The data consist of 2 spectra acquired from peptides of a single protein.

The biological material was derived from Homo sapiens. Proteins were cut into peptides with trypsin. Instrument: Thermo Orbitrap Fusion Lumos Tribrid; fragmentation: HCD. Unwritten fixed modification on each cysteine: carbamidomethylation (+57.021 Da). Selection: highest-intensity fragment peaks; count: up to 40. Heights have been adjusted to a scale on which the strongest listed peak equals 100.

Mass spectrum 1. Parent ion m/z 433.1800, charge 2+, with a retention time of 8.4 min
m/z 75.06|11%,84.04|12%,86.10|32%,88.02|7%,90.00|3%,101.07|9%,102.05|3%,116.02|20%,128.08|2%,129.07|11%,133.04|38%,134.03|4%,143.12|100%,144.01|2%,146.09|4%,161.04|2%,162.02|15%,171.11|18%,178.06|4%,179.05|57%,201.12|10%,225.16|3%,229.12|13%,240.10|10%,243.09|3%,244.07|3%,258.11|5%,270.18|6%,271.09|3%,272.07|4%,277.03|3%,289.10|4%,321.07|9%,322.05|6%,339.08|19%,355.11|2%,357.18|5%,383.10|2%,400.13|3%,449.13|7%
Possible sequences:
1. GIVEQCC | 90%
Annotated peaks: 179.05 [y1 +C] | 339.08 [y2 +C] | 171.11 [b2 +GI] | 270.18 [b3 +V] | 161.04 [y1-18] | 321.07 [y2-18] | 449.13 [y3-18] | 143.12 [a2] | 201.12 [int. VE-28] | 229.12 [int. VE] | 240.10 [int. EQ-18] | 258.11 [int. EQ] | 289.10 [int. QC] | 357.18 [int. VEQ] | 84.04 [E-18 immonium] | 86.10 [L/I immonium] | 101.07 [Q immonium] | 102.05 [E immonium] | 133.04 [C(cam) immonium]

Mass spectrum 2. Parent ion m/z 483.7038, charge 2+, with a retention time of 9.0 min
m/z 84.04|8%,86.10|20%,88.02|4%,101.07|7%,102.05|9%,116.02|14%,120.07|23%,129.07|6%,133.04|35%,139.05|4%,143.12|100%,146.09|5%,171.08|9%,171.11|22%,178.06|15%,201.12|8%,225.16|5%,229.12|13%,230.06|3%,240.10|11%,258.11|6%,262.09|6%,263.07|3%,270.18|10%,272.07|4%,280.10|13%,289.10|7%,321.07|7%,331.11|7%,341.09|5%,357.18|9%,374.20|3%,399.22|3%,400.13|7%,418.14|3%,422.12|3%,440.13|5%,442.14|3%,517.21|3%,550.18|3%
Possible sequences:
1. GIVEQCCT | 99%
Annotated peaks: 120.07 [y1 +T] | 280.10 [y2 +C] | 440.13 [y3 +C] | 171.11 [b2 +GI] | 270.18 [b3 +V] | 399.22 [b4 +E] | 102.05 [y1-18] | 262.09 [y2-18] | 422.12 [y3-18] | 550.18 [y4-18] | 143.12 [a2] | 201.12 [int. VE-28] | 229.12 [int. VE] | 240.10 [int. EQ-18] | 258.11 [int. EQ] | 289.10 [int. QC] | 321.07 [int. CC] | 357.18 [int. VEQ] | 400.13 [int. EQC-18] | 418.14 [int. EQC] | 517.21 [int. VEQC] | 84.04 [E-18 immonium] | 86.10 [L/I immonium] | 101.07 [Q immonium] | 133.04 [C(cam) immonium]

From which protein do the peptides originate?
Insulin (INS, P01308).

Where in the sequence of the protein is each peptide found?
GIVEQCC (90-96), GIVEQCCT (90-97).

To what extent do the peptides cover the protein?
Sequence coverage is 7% (8 of 110 residues).